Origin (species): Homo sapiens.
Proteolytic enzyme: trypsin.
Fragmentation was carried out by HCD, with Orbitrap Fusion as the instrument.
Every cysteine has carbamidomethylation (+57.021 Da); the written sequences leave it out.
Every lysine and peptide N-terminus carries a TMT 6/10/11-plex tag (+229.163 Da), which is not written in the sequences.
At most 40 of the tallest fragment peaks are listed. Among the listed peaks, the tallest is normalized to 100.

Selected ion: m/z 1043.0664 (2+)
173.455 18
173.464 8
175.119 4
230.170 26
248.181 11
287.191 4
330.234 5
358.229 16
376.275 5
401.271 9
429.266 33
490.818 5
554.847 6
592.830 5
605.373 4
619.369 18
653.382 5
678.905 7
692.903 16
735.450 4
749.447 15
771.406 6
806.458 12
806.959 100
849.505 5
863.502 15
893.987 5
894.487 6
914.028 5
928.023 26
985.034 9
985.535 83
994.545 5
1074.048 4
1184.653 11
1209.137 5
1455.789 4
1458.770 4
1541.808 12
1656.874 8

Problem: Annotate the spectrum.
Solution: [(1656.874, "y12"), (287.191, "b1 +G"), (358.229, "b2 +A"), (429.266, "b3 +A"), (554.847, "b7²⁺"), (619.369, "b8²⁺ +E"), (692.903, "b9²⁺ +F"), (749.447, "b10²⁺ +L"), (806.959, "b11²⁺ +D"), (863.502, "b12²⁺ +I"), (928.023, "b13²⁺ +E"), (985.535, "b14²⁺ +D"), (1541.808, "y11-H2O"), (771.406, "y11-H2O²⁺"), (330.234, "a2"), (401.271, "a3"), (230.170, "cleaved tag")]

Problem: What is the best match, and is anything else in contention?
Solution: GAAPPKQEFLDIEDP - almost certain

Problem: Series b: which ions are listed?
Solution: b1, b2, b3, b7, b8, b9, b10, b11, b12, b13 and b14.

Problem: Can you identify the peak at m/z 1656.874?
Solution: The peak at m/z 1656.874 is y12: the last 12 residues (PPKQEFLDIEDP), charge 1+.